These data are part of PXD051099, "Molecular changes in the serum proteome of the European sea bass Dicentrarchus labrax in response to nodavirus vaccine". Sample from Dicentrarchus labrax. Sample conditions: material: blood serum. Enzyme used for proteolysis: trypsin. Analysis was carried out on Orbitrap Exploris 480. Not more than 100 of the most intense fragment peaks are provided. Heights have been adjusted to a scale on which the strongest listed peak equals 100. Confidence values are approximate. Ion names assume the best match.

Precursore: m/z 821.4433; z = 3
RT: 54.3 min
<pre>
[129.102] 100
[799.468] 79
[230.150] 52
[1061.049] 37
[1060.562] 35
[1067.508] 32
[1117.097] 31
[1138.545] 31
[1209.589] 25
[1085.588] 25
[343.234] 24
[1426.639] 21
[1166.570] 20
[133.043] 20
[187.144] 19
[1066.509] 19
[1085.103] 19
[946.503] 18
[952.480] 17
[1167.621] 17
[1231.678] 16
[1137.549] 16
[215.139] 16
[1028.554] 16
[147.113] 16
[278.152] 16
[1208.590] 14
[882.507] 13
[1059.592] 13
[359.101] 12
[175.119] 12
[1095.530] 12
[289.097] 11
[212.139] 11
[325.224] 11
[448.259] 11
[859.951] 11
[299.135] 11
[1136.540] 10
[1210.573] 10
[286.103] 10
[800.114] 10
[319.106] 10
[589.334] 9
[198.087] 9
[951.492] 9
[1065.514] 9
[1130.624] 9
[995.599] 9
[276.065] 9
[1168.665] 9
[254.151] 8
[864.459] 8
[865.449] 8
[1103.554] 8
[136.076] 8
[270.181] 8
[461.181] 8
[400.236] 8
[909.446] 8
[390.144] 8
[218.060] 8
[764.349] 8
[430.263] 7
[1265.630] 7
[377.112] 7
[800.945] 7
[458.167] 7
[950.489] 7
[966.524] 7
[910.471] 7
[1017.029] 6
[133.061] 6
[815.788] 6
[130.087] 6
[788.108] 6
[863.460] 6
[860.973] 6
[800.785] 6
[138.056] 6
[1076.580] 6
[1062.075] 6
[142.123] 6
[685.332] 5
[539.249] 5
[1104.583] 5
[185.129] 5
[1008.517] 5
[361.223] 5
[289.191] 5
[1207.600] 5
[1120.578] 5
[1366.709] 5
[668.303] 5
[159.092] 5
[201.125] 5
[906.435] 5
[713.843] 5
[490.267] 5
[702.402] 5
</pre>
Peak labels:
175.12  y1
361.22  y3
490.27  y4
589.33  y5
702.40  y6
799.47  y7
400.24  y7++
946.50  y8
1059.59  y9
1130.62  y10
1231.68  y11
859.95  y15++
966.52  y17++
1017.03  y18++
1060.56  y19++
1117.10  y20++
230.15  b2
343.23  b3
430.26  b4
1103.55  b10
882.51  y8-CH4SO
1008.52  y18-NH3++
1028.55  y19-CH4SO++
212.14  b2-H2O
325.22  b3-H2O
800.11  prec-CH4SO+++
Peptide matches:
- TKISTNVEETKTALM[+15.9949]PIVESVR (prob. 99%)
Modified residues: oxidation on M15 | Calculated monoisotopic mass: 2461.3098 Da | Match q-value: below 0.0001 | Source protein: Apolipoprotein A-I (LOC127362115, A0A8P4GDQ8) | Organism: Dicentrarchus labrax | Measured neutral mass: 2461.308 Da